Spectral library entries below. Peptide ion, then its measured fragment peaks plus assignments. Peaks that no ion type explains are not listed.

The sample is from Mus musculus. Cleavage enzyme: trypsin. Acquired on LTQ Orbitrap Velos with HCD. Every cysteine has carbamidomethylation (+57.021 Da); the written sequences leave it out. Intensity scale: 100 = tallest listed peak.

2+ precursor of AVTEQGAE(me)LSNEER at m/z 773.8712
1018.48 / 100 "y9"; 143.12 / 98 "a2"
171.11 / 77 "b2"; 175.12 / 64 "y1"
634.28 / 64 "y5"; 747.37 / 56 "y6"
304.16 / 48 "y2"; 254.15 / 40 "b3-H2O"
231.10 / 40 "int. TE"; 203.10 / 38 "int. TE-CO"
890.43 / 37 "y7"; 272.16 / 29 "b3"
240.10 / 27 "int. EQ-H2O"; 1146.52 / 26 "y10"
961.45 / 25 "y8"; 216.10 / 23 "int. NE-CO"
187.11 / 21 "int. AE(me)-CO"; 244.09 / 21 "int. NE"
1129.50 / 20 "y10-NH3"; 547.24 / 19 "y4"
213.09 / 16 "int. TE-H2O"; 1275.58 / 15 "y11"
129.07 / 14 "int. GA"; 215.10 / 14 "int. AE(me)"
186.09 / 13 "int. QG"; 1376.62 / 13 "y12"
258.11 / 13 "int. EQ"
ID confidence: 90%